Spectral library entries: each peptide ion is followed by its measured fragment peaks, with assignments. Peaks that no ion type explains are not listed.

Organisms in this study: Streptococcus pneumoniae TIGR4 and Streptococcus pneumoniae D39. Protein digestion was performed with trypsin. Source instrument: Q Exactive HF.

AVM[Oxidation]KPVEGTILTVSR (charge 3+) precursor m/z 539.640
143.12	46	a2
158.09	8	y1-NH3
169.13	12	int. PV-CO
171.11	18	b2
175.12	19	y1
187.14	10	int. TI-CO
197.13	7	int. PV
215.14	8	int. TI
254.15	5	b3-CH4SO
262.15	12	y2
276.14	14	int. M[Oxidation]K
318.15	14	b3
326.17	5	int. PVE
361.22	20	y3
444.26	7	y4-H2O
456.24	7	b9-H2O++
462.27	94	y4
472.26	5	int. VM[Oxidation]KP
557.34	14	y5-H2O
575.35	100	y5
642.37	6	b6
688.44	19	y6
846.50	10	y8
911.45	10	b9-H2O
929.47	9	b9
957.52	4	y9-H2O
975.54	4	y9
1153.66	5	y11-H2O
1171.68	13	y11
Estimated probability: 99%

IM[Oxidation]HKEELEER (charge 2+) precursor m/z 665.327
110.07	89	imm. H
175.12	53	y1
304.16	60	y2
535.27	70	y8++
804.38	100	y6
932.46	80	y7
Estimated probability: 99%

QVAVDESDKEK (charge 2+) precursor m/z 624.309
129.10	46	y1-H2O
147.11	21	y1
200.14	100	a2
210.12	36	b2-H2O
228.13	27	b2
258.15	18	y2-H2O
281.16	23	b3-H2O
282.15	26	b3-NH3
299.17	24	b3
404.25	29	y3
495.25	11	b5-H2O
606.31	27	y5
615.30	33	parent-H2O++
615.80	24	parent-NH3++
735.34	29	y6
850.37	69	y7
949.43	26	y8
1020.47	38	y9
Estimated probability: 99%

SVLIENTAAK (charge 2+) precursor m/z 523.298
86.10	79	imm. L/I
129.10	34	y1-H2O
130.09	16	y1-NH3
147.11	33	y1
159.11	100	a2
187.11	47	b2
504.28	25	y5
633.31	24	y6
746.39	18	y7
Estimated probability: 99%